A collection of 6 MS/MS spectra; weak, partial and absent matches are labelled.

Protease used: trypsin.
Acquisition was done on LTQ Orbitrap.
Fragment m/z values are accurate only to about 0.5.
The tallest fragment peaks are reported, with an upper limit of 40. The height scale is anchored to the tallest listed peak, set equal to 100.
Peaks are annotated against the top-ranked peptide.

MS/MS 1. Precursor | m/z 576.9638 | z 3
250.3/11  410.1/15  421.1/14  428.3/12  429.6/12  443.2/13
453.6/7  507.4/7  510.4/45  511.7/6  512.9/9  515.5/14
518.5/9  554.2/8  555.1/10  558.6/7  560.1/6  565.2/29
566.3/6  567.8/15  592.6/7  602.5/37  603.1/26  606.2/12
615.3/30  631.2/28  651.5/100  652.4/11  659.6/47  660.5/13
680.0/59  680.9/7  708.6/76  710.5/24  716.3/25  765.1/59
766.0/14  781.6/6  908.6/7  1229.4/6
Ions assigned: b5-H2O = 410.1 | b5 = 428.3 | y13+++ = 453.6 | b6-H2O = 507.4 | y15+++ = 510.4 | y11++ = 603.1 | y13-H3PO4++ = 631.2 | y12++ = 651.5 | y14-H3PO4++ = 659.6 | y13++ = 680.0 | y14++ = 708.6 | y15-H3PO4++ = 716.3 | y15++ = 765.1
Assignment: LSLGGPPPAVSTRPGS(+79.97)R
ID confidence: 45%
Not ruled out: LSLGGPPPAVS(+79.97)TRPGSR (30%); LSLGGPPPAVST(+79.97)RPGSR (25%)
These differ only in where the modification sits.
Precursor neutral mass: 1727.870 Da

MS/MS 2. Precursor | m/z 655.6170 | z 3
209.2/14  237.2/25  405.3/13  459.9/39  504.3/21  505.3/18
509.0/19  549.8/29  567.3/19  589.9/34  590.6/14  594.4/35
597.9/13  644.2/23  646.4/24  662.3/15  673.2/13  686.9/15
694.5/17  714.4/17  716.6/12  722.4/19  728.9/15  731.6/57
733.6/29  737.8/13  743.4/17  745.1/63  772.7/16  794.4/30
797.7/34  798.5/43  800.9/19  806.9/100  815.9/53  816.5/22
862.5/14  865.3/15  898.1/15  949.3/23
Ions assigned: a2 = 209.2 | b2 = 237.2 | y3 = 405.3 | b9-H3PO4++ = 459.9 | y4 = 504.3 | b9++ = 509.0 | b17+++ = 597.9 | y6 = 662.3 | b13-H2O++ = 686.9 | y13++ = 694.5 | b14-H2O++ = 722.4 | y14-H3PO4++ = 728.9 | b14++ = 731.6 | y7 = 733.6 | y16-H3PO4++ = 815.9 | y8 = 862.5 | y16++ or y17-H3PO4++ = 865.3 | y9 = 949.3
Assignment: HVSSS(+79.97)VSHDSEASAVTER
ID confidence: 30%
Not ruled out: HVS(+79.97)SSVSHDSEASAVTER (25%); HVSS(+79.97)SVSHDSEASAVTER (25%); HVSSSVS(+79.97)HDSEASAVTER (15%)
These differ only in where the modification sits.
Precursor neutral mass: 1963.829 Da

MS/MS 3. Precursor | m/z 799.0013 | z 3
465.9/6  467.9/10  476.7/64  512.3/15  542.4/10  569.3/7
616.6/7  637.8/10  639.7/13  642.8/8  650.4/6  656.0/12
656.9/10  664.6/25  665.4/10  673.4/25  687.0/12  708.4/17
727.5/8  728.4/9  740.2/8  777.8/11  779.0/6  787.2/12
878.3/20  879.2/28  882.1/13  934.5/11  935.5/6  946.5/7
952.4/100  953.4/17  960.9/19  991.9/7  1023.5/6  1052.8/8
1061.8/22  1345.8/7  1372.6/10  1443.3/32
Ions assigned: y8++ or y4 = 476.7 | y9++ = 512.3 | b6-H3PO4 = 542.4 | y10++ = 569.3 | b12-H3PO4++ = 637.8 | b13-H3PO4++ = 673.4 | b12++ = 687.0 | y15++ = 878.3 | b16++ = 879.2 | y8-H2O = 934.5 | y8 = 952.4 | y8 13C = 953.4 | b17++ = 960.9 | y17++ = 991.9 | y9 = 1023.5 | b19++ or b20-H3PO4++ = 1061.8 | b13-H3PO4 = 1345.8 | b12 = 1372.6 | b13 = 1443.3
Assignment: GS(+79.97)STNLDGM(+15.99)WNLAPDTYSDVR
ID confidence: 45%
Not ruled out: GSS(+79.97)TNLDGM(+15.99)WNLAPDTYSDVR (35%); GSST(+79.97)NLDGM(+15.99)WNLAPDTYSDVR (20%)
These differ only in where the modification sits.
Precursor neutral mass: 2393.982 Da

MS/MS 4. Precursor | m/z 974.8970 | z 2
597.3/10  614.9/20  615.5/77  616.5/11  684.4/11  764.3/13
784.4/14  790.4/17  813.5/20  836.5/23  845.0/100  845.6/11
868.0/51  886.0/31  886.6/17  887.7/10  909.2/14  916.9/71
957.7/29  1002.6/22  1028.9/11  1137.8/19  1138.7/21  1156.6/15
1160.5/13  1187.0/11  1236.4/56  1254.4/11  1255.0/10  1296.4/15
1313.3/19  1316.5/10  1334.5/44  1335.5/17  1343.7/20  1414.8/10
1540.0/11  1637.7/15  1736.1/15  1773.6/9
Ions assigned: y5 = 615.5 | y5 13C = 616.5 | b8 = 790.4 | b9 = 957.7 | b12-H3PO4 = 1236.4 | b12-H2O = 1316.5 | b12 = 1334.5 | b12 13C = 1335.5 | y11 = 1343.7 | y12 = 1414.8 | y15-H3PO4 = 1637.7
Assignment: GRPGS(+79.97)AALS(+79.97)DM(+15.99)DPITER
ID confidence: 90%
Modified residues: phosphorylation on S5, phosphorylation on S9 and oxidation on M11
Precursor neutral mass: 1947.779 Da

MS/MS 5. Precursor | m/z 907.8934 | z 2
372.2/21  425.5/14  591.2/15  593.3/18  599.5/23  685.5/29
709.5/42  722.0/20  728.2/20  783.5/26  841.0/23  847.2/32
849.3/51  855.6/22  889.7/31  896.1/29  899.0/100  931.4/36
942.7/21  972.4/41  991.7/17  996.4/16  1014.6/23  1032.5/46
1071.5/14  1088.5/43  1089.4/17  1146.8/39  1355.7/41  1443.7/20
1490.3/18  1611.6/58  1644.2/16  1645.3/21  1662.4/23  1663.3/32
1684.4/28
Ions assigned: b5 or y4 = 372.2 | y7-H3PO4 = 685.5 | y7 = 783.5 | y18-H2O++ = 855.6 | prec-H2O++ = 899.0 | b12-H2O = 1014.6 | b12 = 1032.5 | y10-NH3 = 1071.5 | y10 = 1088.5 | y10 13C = 1089.4 | y14 or b15 = 1443.7 | b17 = 1611.6
Assignment: SAAAAAQGVGTM(+15.99)PM(+15.99)S(+79.97)PAGK
ID confidence: 90%
Modified residues: oxidation on M12, oxidation on M14 and phosphorylation on S15
Precursor neutral mass: 1813.772 Da

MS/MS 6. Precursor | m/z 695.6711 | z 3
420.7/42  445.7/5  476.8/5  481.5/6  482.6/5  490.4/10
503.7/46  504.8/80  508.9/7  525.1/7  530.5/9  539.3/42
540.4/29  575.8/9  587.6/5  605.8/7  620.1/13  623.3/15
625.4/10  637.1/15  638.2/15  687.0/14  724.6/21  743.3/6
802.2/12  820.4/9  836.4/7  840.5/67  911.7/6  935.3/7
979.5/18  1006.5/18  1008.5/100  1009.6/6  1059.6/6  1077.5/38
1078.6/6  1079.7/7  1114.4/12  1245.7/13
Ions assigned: y10++ = 420.7 | b11-H3PO4++ = 490.4 | b10++ = 503.7 | y12++ = 504.8 | b5 = 525.1 | b11-H2O++ = 530.5 | b11++ = 539.3 | y14++ = 575.8 | b13++ = 623.3 | y15++ = 625.4 | b6 = 638.2 | y17++ = 724.6 | y9 = 743.3 | b8 = 836.4 | y10 = 840.5 | y11 = 911.7 | b11-H3PO4 = 979.5 | b10 = 1006.5 | y12 = 1008.5 | y12 13C = 1009.6 | b11-H2O = 1059.6 | b11 = 1077.5 | b11 13C = 1078.6 | y13 = 1079.7 | b13 = 1245.7
Assignment: TAS(+79.97)GQLPTVAAPAPPDAGAGAGK
ID confidence: 65%
Not ruled out: T(+79.97)ASGQLPTVAAPAPPDAGAGAGK (20%)
These differ only in where the modification sits.
Precursor neutral mass: 2083.991 Da